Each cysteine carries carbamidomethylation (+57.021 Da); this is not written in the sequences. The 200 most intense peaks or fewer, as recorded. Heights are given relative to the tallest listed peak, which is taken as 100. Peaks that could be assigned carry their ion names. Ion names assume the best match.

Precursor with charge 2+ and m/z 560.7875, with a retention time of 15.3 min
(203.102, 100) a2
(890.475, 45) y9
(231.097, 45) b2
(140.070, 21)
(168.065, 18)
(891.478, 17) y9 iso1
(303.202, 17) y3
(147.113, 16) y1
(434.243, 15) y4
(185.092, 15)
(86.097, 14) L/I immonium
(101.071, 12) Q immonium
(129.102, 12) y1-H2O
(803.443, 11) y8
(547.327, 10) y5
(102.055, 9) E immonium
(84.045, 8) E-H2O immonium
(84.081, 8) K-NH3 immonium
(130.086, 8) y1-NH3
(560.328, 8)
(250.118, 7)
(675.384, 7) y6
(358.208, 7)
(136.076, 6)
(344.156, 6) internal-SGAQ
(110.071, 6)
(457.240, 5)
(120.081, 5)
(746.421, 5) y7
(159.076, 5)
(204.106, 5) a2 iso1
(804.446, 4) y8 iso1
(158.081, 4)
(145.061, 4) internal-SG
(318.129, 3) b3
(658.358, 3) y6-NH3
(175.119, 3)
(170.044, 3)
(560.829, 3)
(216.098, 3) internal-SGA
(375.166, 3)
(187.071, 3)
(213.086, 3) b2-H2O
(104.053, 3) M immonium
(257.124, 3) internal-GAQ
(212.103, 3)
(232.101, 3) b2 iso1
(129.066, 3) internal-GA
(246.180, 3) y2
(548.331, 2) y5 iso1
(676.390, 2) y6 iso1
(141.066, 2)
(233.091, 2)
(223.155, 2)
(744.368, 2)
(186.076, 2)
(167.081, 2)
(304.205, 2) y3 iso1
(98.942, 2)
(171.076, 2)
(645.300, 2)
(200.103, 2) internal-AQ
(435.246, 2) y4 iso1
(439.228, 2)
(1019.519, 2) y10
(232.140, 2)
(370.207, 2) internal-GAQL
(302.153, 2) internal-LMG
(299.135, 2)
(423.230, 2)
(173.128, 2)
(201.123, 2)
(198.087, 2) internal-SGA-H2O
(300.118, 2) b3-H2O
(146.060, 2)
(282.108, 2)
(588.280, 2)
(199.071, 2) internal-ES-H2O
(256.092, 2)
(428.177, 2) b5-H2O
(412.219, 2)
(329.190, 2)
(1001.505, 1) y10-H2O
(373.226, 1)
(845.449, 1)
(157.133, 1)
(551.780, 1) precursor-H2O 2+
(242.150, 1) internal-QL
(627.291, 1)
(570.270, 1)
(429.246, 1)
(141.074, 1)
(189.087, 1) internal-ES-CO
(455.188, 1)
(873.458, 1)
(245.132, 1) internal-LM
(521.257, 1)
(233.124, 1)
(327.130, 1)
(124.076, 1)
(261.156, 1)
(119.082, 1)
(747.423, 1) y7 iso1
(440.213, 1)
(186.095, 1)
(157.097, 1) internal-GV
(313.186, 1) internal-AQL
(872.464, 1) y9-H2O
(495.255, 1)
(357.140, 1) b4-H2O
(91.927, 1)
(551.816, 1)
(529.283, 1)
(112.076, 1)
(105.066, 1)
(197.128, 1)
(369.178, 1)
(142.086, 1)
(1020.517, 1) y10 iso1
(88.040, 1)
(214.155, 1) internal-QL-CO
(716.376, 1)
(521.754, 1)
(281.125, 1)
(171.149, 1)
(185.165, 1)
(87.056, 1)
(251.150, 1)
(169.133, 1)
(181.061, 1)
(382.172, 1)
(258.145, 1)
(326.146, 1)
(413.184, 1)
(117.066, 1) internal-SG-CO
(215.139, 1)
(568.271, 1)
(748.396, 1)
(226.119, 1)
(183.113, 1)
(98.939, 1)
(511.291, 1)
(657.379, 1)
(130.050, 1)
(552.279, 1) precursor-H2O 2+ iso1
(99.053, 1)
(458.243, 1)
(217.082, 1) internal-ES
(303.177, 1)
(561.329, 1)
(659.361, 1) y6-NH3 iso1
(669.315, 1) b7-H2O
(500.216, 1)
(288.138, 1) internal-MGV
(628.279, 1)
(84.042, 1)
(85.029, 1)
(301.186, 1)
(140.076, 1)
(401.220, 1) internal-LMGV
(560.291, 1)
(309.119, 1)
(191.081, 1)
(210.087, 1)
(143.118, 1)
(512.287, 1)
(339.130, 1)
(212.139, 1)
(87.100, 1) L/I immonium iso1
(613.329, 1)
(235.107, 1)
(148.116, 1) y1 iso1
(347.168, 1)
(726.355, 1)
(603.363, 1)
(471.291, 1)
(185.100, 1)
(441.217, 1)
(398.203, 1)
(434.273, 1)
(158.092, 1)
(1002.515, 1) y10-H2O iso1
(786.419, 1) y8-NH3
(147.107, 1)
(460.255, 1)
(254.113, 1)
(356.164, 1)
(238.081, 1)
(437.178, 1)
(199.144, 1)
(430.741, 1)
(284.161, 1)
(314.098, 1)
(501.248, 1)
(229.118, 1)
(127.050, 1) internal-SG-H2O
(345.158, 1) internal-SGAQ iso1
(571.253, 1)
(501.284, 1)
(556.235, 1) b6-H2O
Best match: TESGAQLMGVK [near certain, 99%]
Theoretical neutral mass: 1119.5594 Da; Precursor error: +0.9 ppm; Intensity explained: 65%; Protein match: 5,10-methylenetetrahydromethanopterin reductase (mer, O27784); Protein positions: 130-140; Organism: Methanothermobacter thermautotrophicus; Neutral mass: 1119.560 Da; Residues whose order the peaks leave open: none

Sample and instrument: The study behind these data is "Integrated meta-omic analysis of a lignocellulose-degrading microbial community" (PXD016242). The digesting enzyme was trypsin. Spectra were acquired by HCD fragmentation; the instrument was Q Exactive.